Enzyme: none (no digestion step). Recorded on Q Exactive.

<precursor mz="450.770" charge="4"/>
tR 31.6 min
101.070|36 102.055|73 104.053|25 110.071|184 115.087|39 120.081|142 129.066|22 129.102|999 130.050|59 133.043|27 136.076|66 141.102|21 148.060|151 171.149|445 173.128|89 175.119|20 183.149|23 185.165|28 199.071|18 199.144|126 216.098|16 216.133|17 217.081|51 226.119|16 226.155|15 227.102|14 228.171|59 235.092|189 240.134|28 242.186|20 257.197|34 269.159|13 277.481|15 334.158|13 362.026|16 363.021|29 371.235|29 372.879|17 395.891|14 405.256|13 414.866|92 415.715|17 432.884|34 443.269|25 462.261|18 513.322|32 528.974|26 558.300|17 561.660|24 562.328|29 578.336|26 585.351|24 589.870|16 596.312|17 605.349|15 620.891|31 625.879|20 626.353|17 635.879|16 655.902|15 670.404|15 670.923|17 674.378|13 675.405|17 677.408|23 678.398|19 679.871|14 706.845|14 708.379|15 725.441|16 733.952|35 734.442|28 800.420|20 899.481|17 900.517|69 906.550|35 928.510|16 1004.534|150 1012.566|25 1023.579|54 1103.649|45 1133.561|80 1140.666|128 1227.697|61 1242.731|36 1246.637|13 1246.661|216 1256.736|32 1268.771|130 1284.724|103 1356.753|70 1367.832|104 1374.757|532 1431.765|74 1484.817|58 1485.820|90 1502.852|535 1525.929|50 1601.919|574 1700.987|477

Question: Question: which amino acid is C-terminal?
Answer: E = glutamate.

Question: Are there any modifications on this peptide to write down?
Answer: No modification to report.

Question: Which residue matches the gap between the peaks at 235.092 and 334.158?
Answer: The spacing comes out at 99.066. That corresponds to valine (V), residue mass 99.068.

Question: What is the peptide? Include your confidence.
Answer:
1. VVVKKIETRDGKLVSE	firm

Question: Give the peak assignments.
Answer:
y14	1601.92
y13	1502.85
y12	1374.76
y15	1700.99
a2	171.15
y11	1246.66
y2	235.09
y1	148.06
y9	1004.53
b2	199.14
y13-NH3	1485.82
E immonium	102.06
y12-H2O	1356.75
internal VK	228.17
y1-H2O	130.05
y2-H2O	217.08
b13^2	733.95
internal KK	257.20
b12^2	677.41
internal KI	242.19
b13-NH3^2	725.44
y3	334.16

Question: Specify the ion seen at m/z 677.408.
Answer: m/z 677.408 is assigned as b12^2, that is, the first 12 residues (VVVKKIETRDGK), charge 2+.